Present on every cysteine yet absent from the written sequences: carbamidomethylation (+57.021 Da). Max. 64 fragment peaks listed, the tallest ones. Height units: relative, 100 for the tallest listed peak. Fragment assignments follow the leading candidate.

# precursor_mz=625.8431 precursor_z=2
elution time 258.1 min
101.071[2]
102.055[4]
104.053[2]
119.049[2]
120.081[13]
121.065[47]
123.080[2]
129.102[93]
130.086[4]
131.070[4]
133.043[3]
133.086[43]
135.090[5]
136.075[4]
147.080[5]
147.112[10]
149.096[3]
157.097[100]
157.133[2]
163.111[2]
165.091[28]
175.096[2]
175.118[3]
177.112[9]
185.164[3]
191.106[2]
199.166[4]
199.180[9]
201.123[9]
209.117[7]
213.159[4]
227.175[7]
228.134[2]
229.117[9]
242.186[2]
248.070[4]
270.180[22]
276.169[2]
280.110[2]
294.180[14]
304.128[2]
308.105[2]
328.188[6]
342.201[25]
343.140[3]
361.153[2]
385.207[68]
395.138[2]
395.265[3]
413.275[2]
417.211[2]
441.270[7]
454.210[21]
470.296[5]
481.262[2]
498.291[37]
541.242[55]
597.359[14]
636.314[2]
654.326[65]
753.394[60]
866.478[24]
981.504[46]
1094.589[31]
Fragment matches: 147.112: y1 +K, 294.180: y2 +F, 454.210: y3 +C, 541.242: y4 +S, 654.326: y5 +I, 753.394: y6 +V, 866.478: y7 +L, 981.504: y8 +D, 1094.589: y9 +L, 157.097: b1 +(carb)-I, 270.180: b2 +L, 385.207: b3 +D, 498.291: b4 +L, 597.359: b5 +V, 130.086: y1-NH3, 276.169: y2-H2O, 636.314: y5-H2O, 129.102: a1, 242.186: a2, 470.296: a4, 185.164: internal LV-CO, 201.123: internal IS, 213.159: internal LV, 229.117: internal LD, 248.070: internal SC, 280.110: internal CF-CO, 308.105: internal CF, 328.188: internal DLV, 342.201: internal LDL, 343.140: internal ISC-H2O, 361.153: internal ISC, 395.138: internal SCF, 413.275: internal LVIS, 441.270: internal LDLV, 120.081: F immonium, 133.043: C(cam) immonium
Assignment: (carb)-ILDLVISCFK
How sure: 99%
Molecular formula: C57H95N13O16S
Bonds covered: 9 of 9
Protein match: Histidine--tRNA ligase, mitochondrial (HARS2, P49590)
Taxon: Homo sapiens
Observed mass: 1249.672 Da
Stretches of unproven order: none

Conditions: Organism of origin: Homo sapiens. Sample details: material: cell line; strain: 59M. The protease here was trypsin. For these spectra the fragmentation method was HCD.